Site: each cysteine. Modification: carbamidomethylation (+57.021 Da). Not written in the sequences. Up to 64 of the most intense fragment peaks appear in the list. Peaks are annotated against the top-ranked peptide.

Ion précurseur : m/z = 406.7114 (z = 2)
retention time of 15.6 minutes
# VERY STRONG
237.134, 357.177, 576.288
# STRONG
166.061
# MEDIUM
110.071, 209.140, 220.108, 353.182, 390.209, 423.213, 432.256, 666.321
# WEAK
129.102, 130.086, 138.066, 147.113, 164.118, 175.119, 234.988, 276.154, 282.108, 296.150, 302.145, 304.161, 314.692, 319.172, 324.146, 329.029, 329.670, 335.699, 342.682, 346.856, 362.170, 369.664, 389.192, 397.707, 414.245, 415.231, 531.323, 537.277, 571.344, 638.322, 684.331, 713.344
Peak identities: 175.119 y1, 319.172 y3, 390.209 y4, 576.288 y5, 713.344 y6, 357.177 y6^2+, 237.134 b2, 423.213 b3, 302.145 y3-17, 209.140 a2, 397.707 parent-18^2+, 296.150 internal HW-28, 324.146 internal HW, 110.071 imm. H
Sequence: VHWASGR
Confidence: 0.98
Next best: -
Molecular formula: C36H53N13O9 | Precursor error: -0.8 ppm | Matched intensity: 71% | Bonds covered: 5 of 6 | Order not fixed by the main ion series: S5-G6

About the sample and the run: The sample: run type: standard. Fragmentation method: HCD. Sample: chemically synthesised peptides.